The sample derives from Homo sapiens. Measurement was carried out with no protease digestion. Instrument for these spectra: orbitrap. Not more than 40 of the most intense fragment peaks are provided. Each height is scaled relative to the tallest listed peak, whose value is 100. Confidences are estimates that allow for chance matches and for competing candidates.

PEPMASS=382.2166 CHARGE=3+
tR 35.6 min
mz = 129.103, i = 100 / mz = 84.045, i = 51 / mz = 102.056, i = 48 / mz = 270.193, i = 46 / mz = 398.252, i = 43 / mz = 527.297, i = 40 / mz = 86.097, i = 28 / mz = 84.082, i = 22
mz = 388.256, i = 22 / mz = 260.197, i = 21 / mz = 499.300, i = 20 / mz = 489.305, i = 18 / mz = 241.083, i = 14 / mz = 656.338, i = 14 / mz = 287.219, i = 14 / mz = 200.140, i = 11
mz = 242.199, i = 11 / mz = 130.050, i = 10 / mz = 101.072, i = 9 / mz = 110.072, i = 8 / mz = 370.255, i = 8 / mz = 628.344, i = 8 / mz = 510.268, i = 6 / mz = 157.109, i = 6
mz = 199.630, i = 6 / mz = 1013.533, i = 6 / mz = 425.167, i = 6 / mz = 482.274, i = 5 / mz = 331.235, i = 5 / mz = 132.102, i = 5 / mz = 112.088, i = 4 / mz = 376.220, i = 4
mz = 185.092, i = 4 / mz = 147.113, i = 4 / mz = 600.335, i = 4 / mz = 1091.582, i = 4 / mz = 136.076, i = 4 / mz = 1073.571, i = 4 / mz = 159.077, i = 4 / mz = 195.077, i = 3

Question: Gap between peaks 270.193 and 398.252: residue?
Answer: Observed 128.059, residue mass 128.059, matched to glutamine (Q).

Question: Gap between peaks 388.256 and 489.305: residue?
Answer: Gap of 101.049 observed, consistent with residue mass 101.048 for threonine (T).

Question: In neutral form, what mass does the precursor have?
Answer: The neutral mass is 1143.628 Da, from (m/z − 1.00728) × 3.

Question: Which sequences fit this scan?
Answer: RLQEETGAKI
Confidence in the match: very high
Other candidates: -

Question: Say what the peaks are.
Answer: 132.102 is y1 +I; 260.197 is y2 +K; 331.235 is y3 +A; 388.256 is y4 +G; 489.305 is y5 +T; 270.193 is b2 +RL; 398.252 is b3 +Q; 199.630 is b3++; 527.297 is b4 +E; 656.338 is b5 +E; 1013.533 is b9; 600.335 is y6-H2O; 510.268 is b4-NH3; 242.199 is a2; 370.255 is a3; 499.300 is a4; 628.344 is a5; 159.077 is int(TG); 200.140 is int(AK); 84.045 is Imm-E-H2O; 84.082 is Imm-K-NH3; 86.097 is Imm-L/I; 101.072 is Imm-Q; 102.056 is Imm-E; 112.088 is Imm-R-NH3

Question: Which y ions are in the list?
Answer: y1, y2, y3, y4 and y5.

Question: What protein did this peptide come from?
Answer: KH domain-containing, RNA-binding, signal transduction-associated protein 1 (KHDRBS1, Q07666), residues 186 to 195.

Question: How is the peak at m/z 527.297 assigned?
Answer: Assignment for m/z 527.297: b4, i.e. the first 4 residues (RLQE), charge 1+.

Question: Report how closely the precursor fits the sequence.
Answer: Compared with the calculated m/z (382.2155), the error amounts to +2.8 ppm.